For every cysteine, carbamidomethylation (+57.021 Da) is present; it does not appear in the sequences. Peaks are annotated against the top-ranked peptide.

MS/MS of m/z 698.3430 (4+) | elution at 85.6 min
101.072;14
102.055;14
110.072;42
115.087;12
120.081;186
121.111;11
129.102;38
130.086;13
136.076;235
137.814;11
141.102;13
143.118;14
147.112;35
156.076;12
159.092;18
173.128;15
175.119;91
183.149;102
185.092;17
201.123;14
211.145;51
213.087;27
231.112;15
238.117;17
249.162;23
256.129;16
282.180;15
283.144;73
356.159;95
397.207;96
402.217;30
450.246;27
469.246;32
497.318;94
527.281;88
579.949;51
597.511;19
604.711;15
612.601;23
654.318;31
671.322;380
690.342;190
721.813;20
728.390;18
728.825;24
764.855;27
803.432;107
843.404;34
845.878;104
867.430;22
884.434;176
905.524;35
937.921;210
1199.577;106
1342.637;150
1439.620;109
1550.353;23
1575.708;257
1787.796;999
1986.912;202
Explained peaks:
y1 175.119
y3 450.246
y4 2+ 283.144
y6 884.434
y9 1199.577
y12 1575.708
y13 2+ 845.878
y14 1787.796
y15 2+ 937.921
b3 256.129
b6 527.281
b7 690.342
b8 803.432
b3-H2O 238.117
a2 141.102
internal LS-CO 173.128
internal SP 185.092
internal LS 201.123
internal PD 213.087
imm. Q 101.072
imm. F 120.081
imm. Y 136.076
Putative IDs:
1) PASTGLYILSPDFNDLSDYRDQFR, very high, 99%
Explained intensity: 60% | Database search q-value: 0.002 | Stretches of unproven order: P1-S3, T4-L6, F13-D15, L16-D18, Y19-R20, Q22-F23

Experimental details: Species of origin: Drosophila melanogaster. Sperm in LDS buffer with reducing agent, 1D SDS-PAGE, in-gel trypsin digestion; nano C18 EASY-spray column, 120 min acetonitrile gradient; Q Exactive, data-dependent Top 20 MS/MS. Experimental condition: strain: w1118; material: sperm from seminal vesicles; time: 7 days old; medium: cornmeal medium. Proteins were proteolysed with trypsin. The instrument used was Q Exactive.